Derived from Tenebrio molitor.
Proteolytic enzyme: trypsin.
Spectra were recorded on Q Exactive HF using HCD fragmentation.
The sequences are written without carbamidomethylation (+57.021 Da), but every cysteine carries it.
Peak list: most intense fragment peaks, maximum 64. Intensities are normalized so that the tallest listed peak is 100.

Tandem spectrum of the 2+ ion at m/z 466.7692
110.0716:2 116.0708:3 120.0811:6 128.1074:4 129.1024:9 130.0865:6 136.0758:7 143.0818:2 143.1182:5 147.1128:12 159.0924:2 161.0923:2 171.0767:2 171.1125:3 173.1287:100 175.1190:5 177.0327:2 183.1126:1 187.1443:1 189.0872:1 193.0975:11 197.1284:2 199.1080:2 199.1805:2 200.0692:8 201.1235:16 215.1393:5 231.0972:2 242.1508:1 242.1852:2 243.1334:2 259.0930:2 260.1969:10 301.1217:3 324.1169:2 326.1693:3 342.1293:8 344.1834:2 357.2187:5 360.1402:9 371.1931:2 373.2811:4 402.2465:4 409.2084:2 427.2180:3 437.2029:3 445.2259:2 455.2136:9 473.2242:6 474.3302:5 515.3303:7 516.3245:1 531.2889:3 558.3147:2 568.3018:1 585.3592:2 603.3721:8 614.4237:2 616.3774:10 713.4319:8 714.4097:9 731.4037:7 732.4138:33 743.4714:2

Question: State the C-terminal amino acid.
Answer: Residue: lysine (K).

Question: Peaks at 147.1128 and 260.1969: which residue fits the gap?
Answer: That is a gap of 113.0841, so it matches leucine or isoleucine (L/I) (residue mass 113.0841).

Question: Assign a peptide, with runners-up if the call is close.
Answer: SLEETLIK, confident

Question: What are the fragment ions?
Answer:
y1-H2O	129.1024
y1-NH3	130.0865
y1	147.1128
a2	173.1287
b2-H2O	183.1126
internal TL-CO	187.1443
internal TL-H2O	197.1284
b2	201.1235
internal TL	215.1393
internal ET	231.0972
y2-H2O	242.1852
internal LE	243.1334
internal EE	259.0930
y2	260.1969
internal ETL-H2O	326.1693
internal EET-H2O	342.1293
internal ETL	344.1834
internal EET	360.1402
y3	373.2811
internal LEET	473.2242
y4	474.3302
y5-H2O	585.3592
y5	603.3721
y6-H2O	714.4097
y6	732.4138

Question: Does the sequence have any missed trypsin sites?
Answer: Zero missed sites.